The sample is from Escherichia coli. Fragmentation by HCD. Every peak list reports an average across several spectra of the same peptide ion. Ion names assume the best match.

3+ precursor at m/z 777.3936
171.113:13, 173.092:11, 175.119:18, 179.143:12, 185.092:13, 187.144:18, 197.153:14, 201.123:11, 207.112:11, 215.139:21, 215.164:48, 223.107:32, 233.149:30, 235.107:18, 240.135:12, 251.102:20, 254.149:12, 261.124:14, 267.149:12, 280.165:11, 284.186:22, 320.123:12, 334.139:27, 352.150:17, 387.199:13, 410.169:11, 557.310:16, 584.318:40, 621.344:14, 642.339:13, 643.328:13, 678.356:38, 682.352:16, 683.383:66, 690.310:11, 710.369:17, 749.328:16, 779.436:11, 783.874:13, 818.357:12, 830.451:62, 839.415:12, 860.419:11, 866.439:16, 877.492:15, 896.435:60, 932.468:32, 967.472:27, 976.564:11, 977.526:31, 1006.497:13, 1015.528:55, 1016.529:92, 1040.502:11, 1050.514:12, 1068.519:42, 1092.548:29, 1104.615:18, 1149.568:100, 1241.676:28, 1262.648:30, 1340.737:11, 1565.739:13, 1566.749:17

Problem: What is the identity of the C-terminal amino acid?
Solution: L/I, that is, leucine or isoleucine.

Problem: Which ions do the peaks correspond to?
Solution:
- y2, 233.149
- y6, 710.369
- y7, 839.415
- y8, 896.435
- y9, 967.472
- y10, 1068.519
- b6, 584.318
- b7, 683.383
- b8, 830.451
- b9, 977.526
- b10, 1092.548
- b11, 1149.568
- b12, 1262.648
- b13^2, 682.352
- b18^2, 932.468
- y2-18, 215.139
- y10-18, 1050.514
- b17-17^2, 866.439
- b20-18^2, 1040.502
- GI internal, 171.113
- TA internal, 173.092
- FS-28 internal, 207.112
- FS internal, 235.107
- FDG internal, 320.123
- FFD internal, 410.169

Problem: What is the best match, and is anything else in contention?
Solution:
1. KGNANVVFFDGITAGEKDFSTL - 99%